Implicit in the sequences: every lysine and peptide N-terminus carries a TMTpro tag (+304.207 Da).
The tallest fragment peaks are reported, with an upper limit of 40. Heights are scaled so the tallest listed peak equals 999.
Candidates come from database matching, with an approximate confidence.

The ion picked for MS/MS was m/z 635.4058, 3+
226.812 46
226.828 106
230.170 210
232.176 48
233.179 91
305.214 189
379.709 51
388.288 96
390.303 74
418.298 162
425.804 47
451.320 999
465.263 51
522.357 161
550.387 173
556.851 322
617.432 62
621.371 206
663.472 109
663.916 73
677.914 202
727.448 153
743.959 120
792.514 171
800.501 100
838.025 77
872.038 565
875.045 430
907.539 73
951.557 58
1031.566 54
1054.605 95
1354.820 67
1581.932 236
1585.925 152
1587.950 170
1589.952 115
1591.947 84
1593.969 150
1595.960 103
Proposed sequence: IKFDELVK, probability 0.99
Elemental formula: C71[13C]21H153N13[15N]6O22 | Calculated monoisotopic mass: 1903.1964 Da | Explained intensity: 49% | Cleavages seen: 7 of 7 | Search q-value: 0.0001 | Protein match: FHA domain-containing protein (Bd0473, Q6MQJ3) | Organism: Bdellovibrio bacteriovorus
Interpreted peaks: 451.320 = y1 | 556.851 = b4^2 | 621.371 = b5^2 | 677.914 = b6^2 | 305.214 = cleaved tag | 550.387 = y2 | 792.514 = y4 | 418.298 = b1 | 727.448 = b7^2 | 743.959 = y7^2 | 663.472 = y3 | 1054.605 = y6 | 390.303 = a1 | 907.539 = y5 | 1354.820 = b6 | 425.804 = b2^2

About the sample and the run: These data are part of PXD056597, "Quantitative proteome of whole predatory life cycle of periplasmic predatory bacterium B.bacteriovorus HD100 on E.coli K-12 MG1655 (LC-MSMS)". Sample species: Bdellovibrio bacteriovorus HD100. Experimental condition: strain: HD100 and K-12 MG1655; material: cell pellet; genotype: wild type; medium: Ca/HEPES buffer. The proteins underwent trypsin digestion. Acquisition instrument: Orbitrap Fusion Lumos.